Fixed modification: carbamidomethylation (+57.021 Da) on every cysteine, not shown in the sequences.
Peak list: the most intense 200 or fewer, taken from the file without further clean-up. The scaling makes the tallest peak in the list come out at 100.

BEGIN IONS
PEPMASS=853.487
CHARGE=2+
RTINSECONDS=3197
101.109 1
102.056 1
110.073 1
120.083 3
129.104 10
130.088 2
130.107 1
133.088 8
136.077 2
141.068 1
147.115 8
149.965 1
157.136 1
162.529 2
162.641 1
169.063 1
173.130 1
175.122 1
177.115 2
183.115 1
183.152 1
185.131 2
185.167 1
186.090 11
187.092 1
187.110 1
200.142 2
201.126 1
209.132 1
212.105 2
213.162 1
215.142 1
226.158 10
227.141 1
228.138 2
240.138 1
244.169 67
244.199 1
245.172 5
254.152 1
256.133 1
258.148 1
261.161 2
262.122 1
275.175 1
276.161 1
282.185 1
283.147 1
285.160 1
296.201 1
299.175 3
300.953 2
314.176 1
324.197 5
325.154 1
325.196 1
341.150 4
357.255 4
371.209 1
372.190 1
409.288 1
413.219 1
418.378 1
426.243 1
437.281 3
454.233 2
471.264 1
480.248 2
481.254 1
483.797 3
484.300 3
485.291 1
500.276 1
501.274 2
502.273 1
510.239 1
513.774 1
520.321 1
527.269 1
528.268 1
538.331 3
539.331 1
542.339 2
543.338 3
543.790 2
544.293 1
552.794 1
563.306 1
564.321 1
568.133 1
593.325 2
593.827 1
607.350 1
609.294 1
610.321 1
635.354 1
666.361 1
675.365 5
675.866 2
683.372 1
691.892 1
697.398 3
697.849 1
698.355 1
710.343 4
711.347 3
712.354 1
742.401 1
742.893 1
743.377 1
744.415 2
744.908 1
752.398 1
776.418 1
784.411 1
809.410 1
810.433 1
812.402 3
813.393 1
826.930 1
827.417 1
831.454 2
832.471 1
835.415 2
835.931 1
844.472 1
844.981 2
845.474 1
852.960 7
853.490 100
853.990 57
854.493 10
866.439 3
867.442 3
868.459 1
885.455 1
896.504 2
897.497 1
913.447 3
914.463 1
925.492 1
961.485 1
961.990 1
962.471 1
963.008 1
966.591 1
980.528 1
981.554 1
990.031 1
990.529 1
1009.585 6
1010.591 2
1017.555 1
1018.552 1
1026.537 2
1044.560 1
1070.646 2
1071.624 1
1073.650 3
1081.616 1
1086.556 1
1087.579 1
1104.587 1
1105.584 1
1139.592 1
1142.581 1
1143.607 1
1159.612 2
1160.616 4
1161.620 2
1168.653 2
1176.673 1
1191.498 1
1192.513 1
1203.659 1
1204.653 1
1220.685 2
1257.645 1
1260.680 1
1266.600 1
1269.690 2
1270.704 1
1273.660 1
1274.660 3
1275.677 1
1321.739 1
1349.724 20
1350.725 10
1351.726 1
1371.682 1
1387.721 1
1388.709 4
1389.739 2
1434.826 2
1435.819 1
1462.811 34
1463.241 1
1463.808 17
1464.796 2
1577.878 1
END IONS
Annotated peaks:
147.115: y_1
244.169: y_2
357.255: y_3
697.398: y_6
966.591: y_8
483.797: y_8²⁺
1081.616: y_9
1168.653: y_10
1269.690: y_11
635.354: y_11²⁺
691.892: y_12²⁺
324.197: b_3
437.281: b_4
538.331: b_5
896.504: b_8
1009.585: b_9
1220.685: b_11
1349.724: b_12
675.365: b_12²⁺
1462.811: b_13
129.104: y_1-H2O
130.088: y_1-NH3
226.158: y_2-H2O
227.141: y_2-NH3
520.321: b_5-H2O
607.350: b_6-H2O
1203.659: b_11-NH3
666.361: b_12-H2O²⁺
296.201: a_3
409.288: a_4
844.981: p-NH3²⁺
853.490: p²⁺
185.167: internal-IV-CO
212.105: internal-PN
213.162: internal-IV
215.142: internal-LT
341.150: internal-PNE
454.233: internal-LPNE
101.109: immonium K
102.056: immonium E
130.107: y_1-H2O M+1
245.172: y_2 M+1
484.300: y_8²⁺ M+1
539.331: b_5 M+1
675.866: b_12²⁺ M+1
853.990: p²⁺ M+1
854.493: p²⁺ M+2
1010.591: b_9 M+1
1204.653: b_11-NH3 M+1
1350.725: b_12 M+1
1351.726: b_12 M+2
1463.808: b_13 M+1
Match: [Gln->pyro-Glu]-QIVLTSDRLPNEIPK, probability 0.99
Modifications: cyclisation to pyroglutamate on the N-terminus; Chemical formula: C76H128N20O24; Theoretical neutral mass: 1704.9410 Da; Cleavages seen: 11 of 14; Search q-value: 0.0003; Precursor neutral mass: 1704.959 Da; Residues whose order the peaks leave open: Q1-V3, P10-N11

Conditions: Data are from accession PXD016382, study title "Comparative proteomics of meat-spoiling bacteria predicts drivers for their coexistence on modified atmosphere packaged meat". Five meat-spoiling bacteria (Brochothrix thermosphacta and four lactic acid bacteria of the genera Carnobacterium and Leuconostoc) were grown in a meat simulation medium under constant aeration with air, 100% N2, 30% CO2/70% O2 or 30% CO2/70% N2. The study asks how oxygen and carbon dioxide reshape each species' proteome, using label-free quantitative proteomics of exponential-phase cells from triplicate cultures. Sample details: material: bacterial cells; medium: meat simulation medium; time: exponential growth phase. enzyme=trypsin. Fragmentation was carried out by HCD, with Q Exactive HF-X as the instrument.